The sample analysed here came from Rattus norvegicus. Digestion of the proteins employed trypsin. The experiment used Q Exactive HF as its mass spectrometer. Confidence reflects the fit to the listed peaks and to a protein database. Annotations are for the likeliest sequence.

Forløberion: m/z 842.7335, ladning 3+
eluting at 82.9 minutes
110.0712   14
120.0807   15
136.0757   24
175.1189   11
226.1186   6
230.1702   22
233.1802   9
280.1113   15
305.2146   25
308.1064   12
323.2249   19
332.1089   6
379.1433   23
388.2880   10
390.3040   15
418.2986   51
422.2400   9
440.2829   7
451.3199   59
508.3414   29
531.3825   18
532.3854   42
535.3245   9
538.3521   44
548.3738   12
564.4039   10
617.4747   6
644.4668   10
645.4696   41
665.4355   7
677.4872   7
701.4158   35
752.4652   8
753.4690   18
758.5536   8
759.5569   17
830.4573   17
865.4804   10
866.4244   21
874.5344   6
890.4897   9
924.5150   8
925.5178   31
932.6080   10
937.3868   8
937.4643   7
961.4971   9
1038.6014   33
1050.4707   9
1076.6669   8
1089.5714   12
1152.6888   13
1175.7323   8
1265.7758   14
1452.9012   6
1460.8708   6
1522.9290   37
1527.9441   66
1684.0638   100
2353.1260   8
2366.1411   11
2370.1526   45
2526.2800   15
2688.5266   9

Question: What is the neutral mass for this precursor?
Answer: A neutral mass of 2525.179 Da follows from (m/z − 1.00728) × 3.

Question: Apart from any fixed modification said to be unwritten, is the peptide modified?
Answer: Yes, it has carbamidomethylation on C1 and a TMTpro tag on K20.

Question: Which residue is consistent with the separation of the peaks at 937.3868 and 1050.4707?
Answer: Difference 113.0839, in line with leucine or isoleucine (L/I) (residue mass 113.0841).

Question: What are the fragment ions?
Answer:
* 451.3199 = y1
* 538.3521 = y2
* 701.4158 = y3
* 830.4573 = y4
* 961.4971 = y5
* 2366.1411 = y19
* 308.1064 = b2
* 379.1433 = b3
* 937.3868 = b9
* 1050.4707 = b10
* 280.1113 = a2
* 332.1089 = internal SED
* 422.2400 = internal PPGGL
* 535.3245 = internal PPGGLL
* 120.0807 = imm(F)
* 136.0757 = imm(Y)
* 305.2146 = whole tag

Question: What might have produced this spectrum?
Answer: C[Carbamidomethyl]FAYSPPGGLLSEDAMEYSK[TMTpro] [99%]